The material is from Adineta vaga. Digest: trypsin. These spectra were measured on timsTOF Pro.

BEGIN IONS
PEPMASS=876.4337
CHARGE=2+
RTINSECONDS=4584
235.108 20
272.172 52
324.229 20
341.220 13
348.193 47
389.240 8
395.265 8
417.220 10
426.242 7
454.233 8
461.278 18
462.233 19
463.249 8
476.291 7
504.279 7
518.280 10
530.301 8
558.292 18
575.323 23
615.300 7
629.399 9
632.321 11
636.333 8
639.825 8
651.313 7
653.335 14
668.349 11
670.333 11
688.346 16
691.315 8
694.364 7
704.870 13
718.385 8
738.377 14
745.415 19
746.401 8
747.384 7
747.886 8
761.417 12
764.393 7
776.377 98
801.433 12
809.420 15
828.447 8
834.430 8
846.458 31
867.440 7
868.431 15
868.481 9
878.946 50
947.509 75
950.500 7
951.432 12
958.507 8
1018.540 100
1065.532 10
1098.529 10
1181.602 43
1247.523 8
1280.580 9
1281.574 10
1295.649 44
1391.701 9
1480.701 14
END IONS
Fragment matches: y2 272.172; internal IPDQ 454.233; b6-H2O 636.333; y11++ 670.333; y6 688.346; y13++ 776.377; y7 801.433; precursor-H2O++ 867.440; b8 951.432; y9 1098.529; b13 1480.701
Candidate: SIPDQIC(+57.02)HILGMDPR - 0.90
Mods: carbamidomethylation on C7 | Share of listed intensity explained: 22% | Bonds covered: 6 of 14 | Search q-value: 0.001